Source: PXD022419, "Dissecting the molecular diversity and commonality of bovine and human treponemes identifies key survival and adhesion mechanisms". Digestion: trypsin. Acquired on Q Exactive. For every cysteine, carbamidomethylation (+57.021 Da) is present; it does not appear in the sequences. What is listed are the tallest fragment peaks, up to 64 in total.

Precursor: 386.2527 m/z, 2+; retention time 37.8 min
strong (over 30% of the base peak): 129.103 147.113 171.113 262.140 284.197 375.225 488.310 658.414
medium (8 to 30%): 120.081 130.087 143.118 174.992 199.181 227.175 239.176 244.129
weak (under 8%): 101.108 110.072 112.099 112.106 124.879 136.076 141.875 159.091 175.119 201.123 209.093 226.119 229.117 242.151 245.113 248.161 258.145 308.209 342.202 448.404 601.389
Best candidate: IGIIIDK (prob. 99%)
Modifications: none | Monoisotopic mass: 770.4902 Da | Precursor error: +0.9 ppm | Cleavages seen: 6 of 6 | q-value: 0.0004 | Stretches of unproven order: none
What each peak is: imm. K 101.108, y1-18 129.103, y1-17 130.087, a2 143.118, y1 147.113, b2 171.113, internal II-28 199.181, internal ID-28 201.123, internal II 227.175, internal ID 229.117, y2-18 244.129, y2-17 245.113, y2 262.140, b3 284.197, internal IID 342.202, y3 375.225, y4 488.310, y5 601.389, y6 658.414